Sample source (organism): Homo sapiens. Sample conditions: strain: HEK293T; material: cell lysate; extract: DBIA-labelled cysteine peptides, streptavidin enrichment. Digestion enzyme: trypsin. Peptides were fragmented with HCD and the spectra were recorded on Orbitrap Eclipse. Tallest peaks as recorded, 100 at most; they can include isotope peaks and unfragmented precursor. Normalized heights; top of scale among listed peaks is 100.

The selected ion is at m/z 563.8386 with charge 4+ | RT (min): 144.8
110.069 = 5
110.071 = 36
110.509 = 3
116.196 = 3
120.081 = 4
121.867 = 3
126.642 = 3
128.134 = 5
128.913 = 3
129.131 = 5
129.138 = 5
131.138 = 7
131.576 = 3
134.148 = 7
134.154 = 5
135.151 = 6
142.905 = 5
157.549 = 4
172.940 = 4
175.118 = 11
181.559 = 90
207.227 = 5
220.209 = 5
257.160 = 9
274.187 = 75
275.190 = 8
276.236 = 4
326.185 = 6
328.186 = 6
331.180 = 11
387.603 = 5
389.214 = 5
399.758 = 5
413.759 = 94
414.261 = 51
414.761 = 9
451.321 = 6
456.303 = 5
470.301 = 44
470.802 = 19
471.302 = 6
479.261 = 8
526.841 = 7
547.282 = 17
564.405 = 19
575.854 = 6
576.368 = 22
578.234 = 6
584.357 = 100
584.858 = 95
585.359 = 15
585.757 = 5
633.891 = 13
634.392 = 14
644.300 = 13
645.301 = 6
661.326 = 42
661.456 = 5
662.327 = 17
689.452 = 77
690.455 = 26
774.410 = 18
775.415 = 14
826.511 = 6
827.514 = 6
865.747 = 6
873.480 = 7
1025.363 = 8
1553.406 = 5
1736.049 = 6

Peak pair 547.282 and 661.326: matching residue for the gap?
The gap is 114.044, which matches asparagine (N), residue mass 114.043.

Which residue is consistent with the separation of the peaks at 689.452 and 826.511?
The observed gap, 137.059, agrees with the residue mass of histidine (H), 137.059.

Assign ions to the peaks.
b8++: 584.36
b8++ isotope: 584.86
b5++: 413.76
b4+: 689.45
y2+: 274.19
b5++ isotope: 414.26
b6++: 470.30
y6+: 661.33
immonium H: 110.07
b4+ isotope: 690.46
b3+: 576.37
b6++ isotope: 470.80
y7+: 774.41
y6+ isotope: 662.33
y5+: 547.28
b8++ 2nd isotope: 585.36
y7+ isotope: 775.42
b9++ isotope: 634.39
b9++: 633.89
y6-NH3+: 644.30
y1+: 175.12
y2-NH3+: 257.16
b5++ 2nd isotope: 414.76
y2+ isotope: 275.19
int(HILD): 479.26
y8+: 873.48
reporter ion: 131.14
reporter ion: 134.15
b7++: 526.84
b5+ isotope: 827.51
b5+: 826.51
b6++ 2nd isotope: 471.30
reporter ion: 135.15
int(LDV): 328.19
y6-NH3+ isotope: 645.30
a4+: 661.46
reporter ion: 129.14
reporter ion: 129.13
y3+: 389.21
reporter ion: 134.15
reporter ion: 128.13

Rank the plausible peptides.
[TMTpro]-ISAIHILDVLVLNGTDVR (confidence 0.99)